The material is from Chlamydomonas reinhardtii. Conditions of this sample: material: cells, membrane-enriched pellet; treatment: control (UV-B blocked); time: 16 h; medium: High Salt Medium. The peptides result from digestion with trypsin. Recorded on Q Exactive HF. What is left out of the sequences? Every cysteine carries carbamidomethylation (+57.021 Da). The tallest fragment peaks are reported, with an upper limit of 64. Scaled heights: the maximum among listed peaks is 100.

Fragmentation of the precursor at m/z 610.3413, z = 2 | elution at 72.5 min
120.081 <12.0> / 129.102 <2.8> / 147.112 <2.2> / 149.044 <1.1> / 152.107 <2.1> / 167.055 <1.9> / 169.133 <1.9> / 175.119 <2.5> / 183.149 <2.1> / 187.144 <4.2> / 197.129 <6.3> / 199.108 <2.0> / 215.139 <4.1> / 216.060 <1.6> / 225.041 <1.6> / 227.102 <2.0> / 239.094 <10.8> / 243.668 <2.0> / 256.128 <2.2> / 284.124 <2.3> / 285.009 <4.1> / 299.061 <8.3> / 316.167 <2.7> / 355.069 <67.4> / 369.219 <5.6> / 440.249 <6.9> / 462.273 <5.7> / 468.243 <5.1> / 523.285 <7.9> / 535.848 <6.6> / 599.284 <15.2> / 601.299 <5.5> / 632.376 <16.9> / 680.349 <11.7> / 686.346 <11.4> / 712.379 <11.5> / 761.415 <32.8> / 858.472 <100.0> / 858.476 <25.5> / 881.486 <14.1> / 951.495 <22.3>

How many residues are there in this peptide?
The peptide is 11 residues long.

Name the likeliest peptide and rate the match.
LTFPEGIAMLK - 0.99

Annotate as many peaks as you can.
ion	m/z
F immonium	120.081
y1-H2O	129.102
y1	147.112
a2	187.144
b2-H2O	197.129
b2	215.139
int PEG	284.124
int IAM	316.167
y4	462.273
int PEGIA	468.243
int PEGIAM	599.284
y6	632.376
y7	761.415
y8	858.476